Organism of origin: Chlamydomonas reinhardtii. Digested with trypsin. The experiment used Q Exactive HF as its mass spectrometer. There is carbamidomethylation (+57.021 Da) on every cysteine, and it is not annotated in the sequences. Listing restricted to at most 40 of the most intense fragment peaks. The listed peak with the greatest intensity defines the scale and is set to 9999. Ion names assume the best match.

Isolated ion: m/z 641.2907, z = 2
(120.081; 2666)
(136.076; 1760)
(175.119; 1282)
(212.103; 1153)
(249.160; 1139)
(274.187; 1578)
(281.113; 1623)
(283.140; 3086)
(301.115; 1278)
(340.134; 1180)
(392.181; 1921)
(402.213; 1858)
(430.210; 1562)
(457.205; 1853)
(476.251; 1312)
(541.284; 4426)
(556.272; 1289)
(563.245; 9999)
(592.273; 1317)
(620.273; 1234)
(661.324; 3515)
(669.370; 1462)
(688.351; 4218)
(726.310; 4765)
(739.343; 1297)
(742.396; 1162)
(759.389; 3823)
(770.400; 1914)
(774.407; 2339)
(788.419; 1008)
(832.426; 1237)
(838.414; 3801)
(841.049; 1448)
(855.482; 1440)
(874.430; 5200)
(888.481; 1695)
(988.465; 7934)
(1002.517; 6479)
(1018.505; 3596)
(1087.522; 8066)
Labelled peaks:
- 281.11: y2
- 563.25: y6
- 726.31: y7
- 301.12: b4
- 457.21: b6
- 556.27: b7
- 212.10: internal-PGG
- 283.14: internal-PGGA
- 430.21: internal-PGGAF
- 120.08: immonium F
- 136.08: immonium Y
Top hit: GDAGGVVYPGGAFD
Confidence: good, 85%
Competing matches: something else (speculative, 15%)
PTMs: none
Precursor mass error: -0.4 ppm
Share of listed intensity explained: 28%
Observed mass: 1280.567 Da
Order not shown by the fragments: G1-G4, G5-V6, P9-A12, F13-D14